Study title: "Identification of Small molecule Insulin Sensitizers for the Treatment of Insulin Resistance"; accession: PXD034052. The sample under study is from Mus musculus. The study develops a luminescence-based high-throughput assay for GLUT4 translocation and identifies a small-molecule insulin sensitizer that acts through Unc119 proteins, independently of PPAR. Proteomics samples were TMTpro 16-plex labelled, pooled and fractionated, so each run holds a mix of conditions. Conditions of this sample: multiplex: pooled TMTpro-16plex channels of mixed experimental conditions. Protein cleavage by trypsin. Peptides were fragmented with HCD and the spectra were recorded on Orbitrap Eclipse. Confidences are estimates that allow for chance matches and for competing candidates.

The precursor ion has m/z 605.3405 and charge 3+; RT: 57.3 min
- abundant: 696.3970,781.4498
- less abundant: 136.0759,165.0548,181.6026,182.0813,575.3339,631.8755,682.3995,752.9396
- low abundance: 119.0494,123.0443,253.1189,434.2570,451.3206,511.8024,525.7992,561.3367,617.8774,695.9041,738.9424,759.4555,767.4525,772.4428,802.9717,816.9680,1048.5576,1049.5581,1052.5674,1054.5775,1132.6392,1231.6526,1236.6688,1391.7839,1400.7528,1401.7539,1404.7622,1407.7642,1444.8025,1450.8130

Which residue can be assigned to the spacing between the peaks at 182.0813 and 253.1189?
Spacing 71.0376 -> alanine (A), residue mass 71.0371.

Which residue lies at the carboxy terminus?
Residue: tyrosine (Y).

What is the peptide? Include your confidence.
1) [+304.2071]-EYRPSLVLELGAY (prob. 99%)

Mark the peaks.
{"imm Y": 136.0759, "y_1": 182.0813, "y_2": 253.1189, "b_1": 434.2570, "b_6^2": 525.7992, "b_7^2": 575.3339, "b_8^2": 631.8755, "b_9^2": 696.3970, "b_10^2": 752.9396, "b_11-18^2": 772.4428, "b_11^2": 781.4498, "b_12^2": 816.9680, "b_7-17": 1132.6392, "b_9": 1391.7839}